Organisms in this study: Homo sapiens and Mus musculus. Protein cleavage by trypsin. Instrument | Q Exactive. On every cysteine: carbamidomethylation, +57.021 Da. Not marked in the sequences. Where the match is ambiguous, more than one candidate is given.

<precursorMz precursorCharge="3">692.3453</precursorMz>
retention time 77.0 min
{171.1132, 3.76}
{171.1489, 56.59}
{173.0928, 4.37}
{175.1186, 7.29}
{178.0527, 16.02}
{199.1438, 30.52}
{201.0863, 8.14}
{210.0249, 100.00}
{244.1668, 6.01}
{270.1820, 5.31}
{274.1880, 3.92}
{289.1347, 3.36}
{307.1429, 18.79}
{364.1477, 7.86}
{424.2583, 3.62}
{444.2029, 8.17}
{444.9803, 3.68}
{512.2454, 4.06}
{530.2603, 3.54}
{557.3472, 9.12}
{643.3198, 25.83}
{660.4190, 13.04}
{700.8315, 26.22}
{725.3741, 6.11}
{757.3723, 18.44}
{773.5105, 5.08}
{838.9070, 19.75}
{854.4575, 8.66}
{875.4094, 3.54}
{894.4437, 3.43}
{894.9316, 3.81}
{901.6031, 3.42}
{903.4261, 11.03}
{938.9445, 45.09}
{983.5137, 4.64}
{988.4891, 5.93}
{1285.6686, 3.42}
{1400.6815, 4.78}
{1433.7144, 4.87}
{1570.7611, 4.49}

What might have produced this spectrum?
VVAEYLN[Deamidated]GAVREESIHCK (98%)

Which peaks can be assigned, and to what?
307.1429 = y2, 444.2029 = y3, 643.3198 = y11^2, 700.8315 = y12^2, 757.3723 = y13^2, 838.9070 = y14^2, 903.4261 = y15^2, 938.9445 = y16^2, 988.4891 = y17^2, 199.1438 = b2, 270.1820 = b3, 289.1347 = y2-18, 171.1489 = a2, 171.1132 = internal-VA, 173.0928 = internal-AE-28, 201.0863 = internal-AE, 364.1477 = internal-AEY